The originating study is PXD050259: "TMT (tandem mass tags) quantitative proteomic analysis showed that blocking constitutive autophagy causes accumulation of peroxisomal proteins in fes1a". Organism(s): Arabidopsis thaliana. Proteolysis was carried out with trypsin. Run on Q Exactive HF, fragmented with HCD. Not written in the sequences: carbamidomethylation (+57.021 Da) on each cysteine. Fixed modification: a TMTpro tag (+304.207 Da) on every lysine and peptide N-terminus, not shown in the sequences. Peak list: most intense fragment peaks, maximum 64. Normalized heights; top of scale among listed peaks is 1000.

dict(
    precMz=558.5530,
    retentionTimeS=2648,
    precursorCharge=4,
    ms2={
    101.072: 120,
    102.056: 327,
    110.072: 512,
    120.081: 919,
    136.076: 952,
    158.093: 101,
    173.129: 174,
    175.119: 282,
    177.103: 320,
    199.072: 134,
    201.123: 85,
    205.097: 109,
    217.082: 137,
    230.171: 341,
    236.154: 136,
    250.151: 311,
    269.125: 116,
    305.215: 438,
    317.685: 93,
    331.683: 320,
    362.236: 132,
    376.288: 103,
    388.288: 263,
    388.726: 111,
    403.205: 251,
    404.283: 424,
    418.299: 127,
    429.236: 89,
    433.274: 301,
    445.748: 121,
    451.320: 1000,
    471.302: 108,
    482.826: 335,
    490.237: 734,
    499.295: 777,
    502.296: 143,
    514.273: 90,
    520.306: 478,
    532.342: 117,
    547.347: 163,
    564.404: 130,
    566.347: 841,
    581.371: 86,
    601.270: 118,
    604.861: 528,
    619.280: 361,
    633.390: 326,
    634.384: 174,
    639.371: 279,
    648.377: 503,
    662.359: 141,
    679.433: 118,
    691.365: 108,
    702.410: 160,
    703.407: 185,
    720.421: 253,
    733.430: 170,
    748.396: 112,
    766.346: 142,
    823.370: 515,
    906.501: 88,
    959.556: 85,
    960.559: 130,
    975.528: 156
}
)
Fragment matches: y1 at 175.119, y4 at 403.205, y5 at 490.237, y6 at 619.280, y7 at 766.346, y8 at 823.370, b1 at 404.283, b2 at 532.342, b3++ at 482.826, b4++ at 547.347, b5++ at 604.861, b6++ at 648.377, b8++ at 733.430, y1-NH3 at 158.093, y6-H2O at 601.270, b6-H2O++ at 639.371, a1 at 376.288, imm(Q) at 101.072, imm(E) at 102.056, imm(F) at 120.081, intact tag at 305.215
Proposed sequence: VQKEDSIGFESGGNR
Match probability: 99%
Modified residues: only the fixed ones | Chemical formula: C83[13C]14H157N23[15N]4O32 | Calculated monoisotopic mass: 2230.1839 Da | Mass error: -0.5 ppm | Explained intensity: 40% | Bond coverage: 12 of 14 | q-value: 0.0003 | Neutral mass: 2230.183 Da | Stretches of unproven order: G12-N14